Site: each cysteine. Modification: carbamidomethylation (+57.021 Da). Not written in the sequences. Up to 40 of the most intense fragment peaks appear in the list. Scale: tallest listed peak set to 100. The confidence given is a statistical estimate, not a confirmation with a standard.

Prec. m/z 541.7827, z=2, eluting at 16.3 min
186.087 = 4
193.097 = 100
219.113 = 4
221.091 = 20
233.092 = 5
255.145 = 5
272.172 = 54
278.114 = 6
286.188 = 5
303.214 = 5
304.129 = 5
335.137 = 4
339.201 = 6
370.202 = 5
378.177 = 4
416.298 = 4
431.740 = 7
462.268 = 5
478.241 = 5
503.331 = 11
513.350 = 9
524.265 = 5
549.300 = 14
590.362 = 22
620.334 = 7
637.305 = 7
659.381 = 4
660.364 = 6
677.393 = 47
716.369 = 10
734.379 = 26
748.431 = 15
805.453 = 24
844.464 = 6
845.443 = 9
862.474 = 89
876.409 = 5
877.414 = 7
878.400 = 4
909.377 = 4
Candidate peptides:
#1 GYGGASSSLRK (99%)
Monoisotopic mass: 1081.5516 Da | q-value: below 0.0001 | From protein: Uncharacterized protein (LMXM_25_2200, E9AXV4) | Position in protein: 76-86 | Protein's organism: Leishmania mexicana | Neutral mass: 1081.551 Da | Residues the ladder does not order: G1-Y2, R10-K11
Matched peaks: 186.087 = int(GGA); 193.097 = a2; 221.091 = b2; 278.114 = b3; 286.188 = y2-NH3; 303.214 = y2; 335.137 = b4; 339.201 = y6²⁺; 416.298 = y3; 431.740 = y9²⁺; 503.331 = y4; 590.362 = y5; 659.381 = y6-H2O; 660.364 = y6-NH3; 677.393 = y6; 748.431 = y7; 805.453 = y8; 844.464 = y9-H2O; 845.443 = y9-NH3; 862.474 = y9

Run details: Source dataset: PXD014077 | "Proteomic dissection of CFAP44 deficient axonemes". Sample from Leishmania mexicana MHOM/GT/2001/U1103. Experimental condition: strain: MHOM/GT/2001/U1103 Cas9 T7; material: flagellar skeletons (axonemes) of promastigotes; genotype: parental (Cas9 T7); extract: detergent- and salt-insoluble flagellar skeleton fraction. The digest was prepared with trypsin. The peptide ions were fragmented by HCD; the mass spectrometer was Q Exactive.